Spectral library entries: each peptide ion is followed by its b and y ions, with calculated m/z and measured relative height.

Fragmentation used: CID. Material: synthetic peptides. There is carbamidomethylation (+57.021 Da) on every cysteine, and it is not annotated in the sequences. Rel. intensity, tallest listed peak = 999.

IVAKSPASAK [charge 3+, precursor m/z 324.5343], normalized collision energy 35
213.160  220 = b2
237.140  20 = y5^2+
280.656  20 = y6^2+
298.692  10 = b6^2+
305.182  30 = y3
376.219  20 = y4
380.222  999 = y8^2+
412.292  20 = b4
429.756  300 = y9^2+
473.272  10 = y5
560.304  50 = y6

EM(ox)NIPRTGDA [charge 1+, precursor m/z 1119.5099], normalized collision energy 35
391.128  134 = b3
504.212  373 = b4
616.305  969 = y6
729.389  358 = y7
843.432  104 = y8
858.414  149 = b7
915.435  999 = b8
990.467  179 = y9
1030.462  75 = b9

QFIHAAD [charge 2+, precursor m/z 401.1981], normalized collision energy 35
134.045  999 = y1
205.082  166 = y2
207.093  55 = y4^2+
276.134  305 = b2
299.161  83 = b5^2+
334.679  694 = b6^2+
389.218  111 = b3
413.178  416 = y4
526.262  472 = y5
597.314  55 = b5
668.352  194 = b6
673.330  55 = y6

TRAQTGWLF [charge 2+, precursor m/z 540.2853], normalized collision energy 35
166.086  100 = y1
258.156  30 = b2
279.170  300 = y2
329.193  10 = b3
401.204  40 = b7^2+
457.252  999 = b4
465.250  40 = y3
489.761  20 = y8^2+
522.271  240 = y4
558.299  60 = b5
615.321  60 = b6
623.319  50 = y5
801.400  440 = b7
822.414  60 = y7
914.484  370 = b8

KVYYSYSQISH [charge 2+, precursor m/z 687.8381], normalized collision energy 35
228.171  50 = b2
243.109  160 = y2
356.193  80 = y3
391.234  90 = b3
484.251  30 = y4
554.297  170 = b4
571.283  220 = y5
610.303  30 = b10^2+
623.791  70 = y10^2+
641.329  100 = b5
734.347  240 = y6
804.393  140 = b6
821.379  589 = y7
891.425  70 = b7
984.442  509 = y8
1019.483  130 = b8
1132.567  450 = b9
1147.505  999 = y9
1219.599  490 = b10
1246.574  400 = y10

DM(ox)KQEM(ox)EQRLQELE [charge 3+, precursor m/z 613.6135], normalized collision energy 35
261.145  40 = y2
390.187  20 = y3
518.246  30 = y4
519.223  10 = b4
526.705  230 = b8^2+
596.287  30 = y9^2+
604.755  60 = b9^2+
661.297  40 = b10^2+
725.327  220 = b11^2+
788.885  40 = y12^2+
789.848  709 = b12^2+
846.390  999 = b13^2+